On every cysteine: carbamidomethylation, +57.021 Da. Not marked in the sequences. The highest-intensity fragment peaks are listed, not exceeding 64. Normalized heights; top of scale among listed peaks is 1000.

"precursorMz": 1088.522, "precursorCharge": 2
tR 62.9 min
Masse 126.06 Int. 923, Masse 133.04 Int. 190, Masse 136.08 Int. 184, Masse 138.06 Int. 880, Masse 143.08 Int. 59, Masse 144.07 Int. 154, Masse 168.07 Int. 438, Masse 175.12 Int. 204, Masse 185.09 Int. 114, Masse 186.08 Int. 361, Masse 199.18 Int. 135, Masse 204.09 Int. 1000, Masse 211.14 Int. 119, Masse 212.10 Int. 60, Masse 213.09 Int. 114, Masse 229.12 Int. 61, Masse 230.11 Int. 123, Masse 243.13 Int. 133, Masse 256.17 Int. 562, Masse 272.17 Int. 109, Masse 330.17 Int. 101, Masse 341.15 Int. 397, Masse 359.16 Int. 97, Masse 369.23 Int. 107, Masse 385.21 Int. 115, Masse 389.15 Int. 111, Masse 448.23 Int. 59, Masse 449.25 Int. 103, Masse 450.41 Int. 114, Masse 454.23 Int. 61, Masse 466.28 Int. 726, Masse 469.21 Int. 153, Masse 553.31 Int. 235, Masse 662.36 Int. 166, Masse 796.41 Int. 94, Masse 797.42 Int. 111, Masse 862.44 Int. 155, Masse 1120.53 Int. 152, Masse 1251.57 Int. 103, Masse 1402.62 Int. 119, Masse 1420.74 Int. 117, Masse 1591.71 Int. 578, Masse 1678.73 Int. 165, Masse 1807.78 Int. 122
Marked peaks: y1 (175.12), y3 (448.23), y5 (662.36), y7 (862.44), y9 (1120.53), y10 (1251.57), y14 (1591.71), y15 (1678.73), y16 (1807.78), b2 (143.08), b3 (256.17), internal PGG (212.10), internal IES (330.17), internal PGGE (341.15)
Putative IDs:
1) AAIIESPGGEMEEAELTSWR (prob. 0.99)
Mods: none | Cleavages seen: 11 of 19 | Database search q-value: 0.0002 | Protein match: C4a anaphylatoxin (LOC100059239, A0A9L0R7H5) | Organism: Equus caballus | Peptide ends: one end was not made by the enzyme | Residues whose order the peaks leave open: P7-E10, A14-E15, L16-T17, S18-W19

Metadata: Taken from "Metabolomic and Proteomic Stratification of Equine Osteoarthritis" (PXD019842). Origin (species): Equus caballus. Digestion protease: trypsin. Spectrometer: Q Exactive.